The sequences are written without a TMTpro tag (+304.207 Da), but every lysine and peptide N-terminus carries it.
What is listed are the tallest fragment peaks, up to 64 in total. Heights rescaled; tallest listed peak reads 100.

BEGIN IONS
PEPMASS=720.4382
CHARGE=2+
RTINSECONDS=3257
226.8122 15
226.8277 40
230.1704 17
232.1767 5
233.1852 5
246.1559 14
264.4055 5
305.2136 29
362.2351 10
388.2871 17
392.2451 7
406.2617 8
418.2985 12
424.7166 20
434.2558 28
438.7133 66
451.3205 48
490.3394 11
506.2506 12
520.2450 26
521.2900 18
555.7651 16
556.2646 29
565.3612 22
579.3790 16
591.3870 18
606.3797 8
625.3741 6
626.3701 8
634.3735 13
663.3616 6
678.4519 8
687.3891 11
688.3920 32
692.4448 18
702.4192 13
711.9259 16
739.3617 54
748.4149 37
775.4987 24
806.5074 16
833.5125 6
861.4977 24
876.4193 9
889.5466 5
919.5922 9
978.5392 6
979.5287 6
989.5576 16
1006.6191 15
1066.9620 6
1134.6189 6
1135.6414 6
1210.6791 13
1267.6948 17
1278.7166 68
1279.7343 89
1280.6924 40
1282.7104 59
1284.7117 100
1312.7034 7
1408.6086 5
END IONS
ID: ESLNIQK (prob. 99%)
Modifications: only the fixed ones
Chemical formula: C51[13C]14H112N12[15N]4O19
Theoretical neutral mass: 1438.8641 Da
Explained intensity: 23%
Cleavages seen: 6 of 6
Protein match: SHSP domain-containing protein (Bd1268, Q6MNI6)
Location: 285-291
Species: Bdellovibrio bacteriovorus
Fragment matches: {"intact tag": 305.2136, "a1": 406.2617, "b1": 434.2558, "y1": 451.3205, "b2": 521.2900, "y2": 579.3790, "a3": 606.3797, "b3": 634.3735, "precursor-NH3^2": 711.9259, "b4": 748.4149, "y4": 806.5074, "b5": 861.4977, "y5": 919.5922, "b6": 989.5576, "y6": 1006.6191}
Looks chimeric with: STMDHYAASNPLNK (3+, m/z 719.71): y2 565.3612, y3 678.4519, b4 739.3617, y4 775.4987, b5 876.4193, y5 889.5466

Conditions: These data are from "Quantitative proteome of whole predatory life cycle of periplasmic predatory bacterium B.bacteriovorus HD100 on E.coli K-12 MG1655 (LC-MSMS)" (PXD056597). The sample comes from Bdellovibrio bacteriovorus HD100. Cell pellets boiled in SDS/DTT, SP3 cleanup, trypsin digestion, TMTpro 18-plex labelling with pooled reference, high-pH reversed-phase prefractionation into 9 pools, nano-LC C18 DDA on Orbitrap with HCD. enzyme=trypsin. Instrument | Orbitrap Fusion Lumos.